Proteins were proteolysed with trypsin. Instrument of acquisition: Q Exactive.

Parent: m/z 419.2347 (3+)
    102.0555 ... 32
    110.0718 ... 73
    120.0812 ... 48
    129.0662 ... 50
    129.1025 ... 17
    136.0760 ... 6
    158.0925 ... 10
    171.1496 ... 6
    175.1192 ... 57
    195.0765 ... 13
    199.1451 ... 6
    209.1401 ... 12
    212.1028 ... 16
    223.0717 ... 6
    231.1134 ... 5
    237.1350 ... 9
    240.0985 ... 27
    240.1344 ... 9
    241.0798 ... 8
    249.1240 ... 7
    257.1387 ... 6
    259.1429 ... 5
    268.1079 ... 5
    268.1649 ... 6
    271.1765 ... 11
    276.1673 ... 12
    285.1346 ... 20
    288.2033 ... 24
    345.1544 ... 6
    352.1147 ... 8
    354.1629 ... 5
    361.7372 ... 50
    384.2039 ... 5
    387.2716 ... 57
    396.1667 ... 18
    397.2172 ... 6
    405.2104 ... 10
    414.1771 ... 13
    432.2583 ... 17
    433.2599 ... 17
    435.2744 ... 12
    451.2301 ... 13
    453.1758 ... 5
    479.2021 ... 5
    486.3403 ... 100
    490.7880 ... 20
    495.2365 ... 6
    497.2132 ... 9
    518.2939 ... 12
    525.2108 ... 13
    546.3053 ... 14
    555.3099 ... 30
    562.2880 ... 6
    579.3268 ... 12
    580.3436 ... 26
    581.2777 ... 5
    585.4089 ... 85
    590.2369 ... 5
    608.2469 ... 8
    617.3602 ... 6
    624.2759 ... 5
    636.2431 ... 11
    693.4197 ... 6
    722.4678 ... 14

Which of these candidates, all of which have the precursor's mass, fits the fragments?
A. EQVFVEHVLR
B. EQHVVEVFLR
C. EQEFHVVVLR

Chosen: C (EQEFHVVVLR).

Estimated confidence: confident, 99%
Fragment annotation:
a1 102.0555
immonium H 110.0718
immonium F 120.0812
y1-NH3 158.0925
int(VV-CO) 171.1496
y1 175.1192
int(VV) 199.1451
int(HV-CO) 209.1401
int(HV) 237.1350
b2-H2O 240.0985
b2-NH3 241.0798
int(FH-CO) 257.1387
y2-NH3 271.1765
int(FH) 285.1346
y2 288.2033
y6 2+ 361.7372
int(FHV) 384.2039
y3 387.2716
int(EFH-H2O) 396.1667
int(EFH) 414.1771
y7 2+ 435.2744
y4 486.3403
y8-H2O 2+ 490.7880
y9-NH3 2+ 555.3099
y5 585.4089
y6 722.4678